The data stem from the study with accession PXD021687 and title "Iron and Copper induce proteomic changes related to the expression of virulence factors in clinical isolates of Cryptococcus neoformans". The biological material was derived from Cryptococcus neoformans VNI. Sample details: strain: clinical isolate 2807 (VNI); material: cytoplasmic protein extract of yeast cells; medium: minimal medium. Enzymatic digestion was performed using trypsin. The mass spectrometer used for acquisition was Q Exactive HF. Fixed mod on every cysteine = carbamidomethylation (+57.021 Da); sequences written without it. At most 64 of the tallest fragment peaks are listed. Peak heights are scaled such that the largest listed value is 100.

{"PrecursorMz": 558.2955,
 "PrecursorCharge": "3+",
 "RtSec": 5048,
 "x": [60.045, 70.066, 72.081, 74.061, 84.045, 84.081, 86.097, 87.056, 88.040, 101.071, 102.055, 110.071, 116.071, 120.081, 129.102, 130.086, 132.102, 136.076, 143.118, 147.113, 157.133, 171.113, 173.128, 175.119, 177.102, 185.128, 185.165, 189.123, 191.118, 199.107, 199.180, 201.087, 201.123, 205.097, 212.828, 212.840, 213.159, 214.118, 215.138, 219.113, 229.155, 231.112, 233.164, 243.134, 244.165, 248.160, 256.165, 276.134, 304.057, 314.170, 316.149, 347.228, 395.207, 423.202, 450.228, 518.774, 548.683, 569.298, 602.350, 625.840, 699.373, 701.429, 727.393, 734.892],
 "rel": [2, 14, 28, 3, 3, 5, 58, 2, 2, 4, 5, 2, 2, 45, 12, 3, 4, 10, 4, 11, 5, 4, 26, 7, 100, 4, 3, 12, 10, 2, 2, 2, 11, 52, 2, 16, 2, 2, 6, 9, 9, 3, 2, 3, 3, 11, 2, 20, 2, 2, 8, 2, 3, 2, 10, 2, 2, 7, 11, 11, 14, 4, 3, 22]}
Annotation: 147.113 y1 +K, 74.061 y1++, 248.160 y2 +T, 347.228 y3 +V, 602.350 y6 +PAS, 518.774 y9++ +YRD, 569.298 y10++ +T, 625.840 y11++ +L, 699.373 y12++ +F, 734.892 y13++ +A, 205.097 b2 +GF, 276.134 b3 +A, 423.202 b4 +F, 129.102 y1-H2O, 130.086 y1-NH3, 116.071 y2-NH3++, 177.102 a2, 395.207 a4, 173.128 VT-CO internal, 191.118 FA-CO internal, 201.123 VT internal, 215.138 LT internal, 219.113 FA internal, 60.045 imm. S, 70.066 imm. P, 72.081 imm. V, 84.081 imm. K-NH3, 86.097 imm. L/I, 88.040 imm. D, 120.081 imm. F, 136.076 imm. Y
Likeliest peptide: GFAFLTYRDPASVTK
Probability: 0.99
Modified residues: none | Molecular formula: C78H117N19O22 | Precursor error: +1.6 ppm | Intensity explained: 79% | Bonds covered: 9 of 14 | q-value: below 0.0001 | Taxon: Cryptococcus neoformans | Stretches of unproven order: G1-F2, Y7-D9, P10-S12